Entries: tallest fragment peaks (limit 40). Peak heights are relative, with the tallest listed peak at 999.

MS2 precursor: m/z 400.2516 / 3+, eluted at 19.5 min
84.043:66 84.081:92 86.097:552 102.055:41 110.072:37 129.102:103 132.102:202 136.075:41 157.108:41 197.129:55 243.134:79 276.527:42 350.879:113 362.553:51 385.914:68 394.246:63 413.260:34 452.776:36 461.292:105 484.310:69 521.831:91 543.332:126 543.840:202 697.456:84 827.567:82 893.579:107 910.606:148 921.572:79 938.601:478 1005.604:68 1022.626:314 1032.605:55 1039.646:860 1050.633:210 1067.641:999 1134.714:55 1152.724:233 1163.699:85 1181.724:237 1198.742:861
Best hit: RQKKRLQEL (prob. 0.99)
Molecular formula: C51H95N19O14; Monoisotopic mass: 1197.7306 Da; Error: +2.0 ppm; Explained intensity: 65%; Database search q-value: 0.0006; Protein match: Transmembrane protein 120A (TMEM120A, Q9BXJ8); Measured neutral mass: 1197.733 Da; Order not fixed by the main ion series: R1-K3, K4-R5, L6-Q7
Assigned peaks:
84.043 66 immonium E-H2O
84.081 92 immonium K-NH3
86.097 552 immonium L/I
102.055 41 immonium E
110.072 37 unassigned
129.102 103 unassigned
132.102 202 y1
136.075 41 unassigned
157.108 41 unassigned
197.129 55 unassigned
243.134 79 y2-H2O
276.527 42 unassigned
350.879 113 unassigned
362.553 51 unassigned
385.914 68 unassigned
394.246 63 parent-H2O³⁺
413.260 34 b3
452.776 36 unassigned
461.292 105 b7-NH3²⁺
484.310 69 unassigned
521.831 91 unassigned
543.332 126 unassigned
543.840 202 unassigned
697.456 84 b5
827.567 82 unassigned
893.579 107 unassigned
910.606 148 a7
921.572 79 b7-NH3
938.601 478 b7
1005.604 68 unassigned
1022.626 314 unassigned
1032.605 55 unassigned
1039.646 860 a8
1050.633 210 unassigned
1067.641 999 b8
1134.714 55 unassigned
1152.724 233 unassigned
1163.699 85 unassigned
1181.724 237 unassigned
1198.742 861 parent

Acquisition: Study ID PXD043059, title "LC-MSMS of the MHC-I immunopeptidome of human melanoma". Sample origin: Homo sapiens. Experimental condition: extract: MHC class I immunoprecipitated peptides. Peptides analyzed as is, no protease digest. The instrument in this experiment was orbitrap.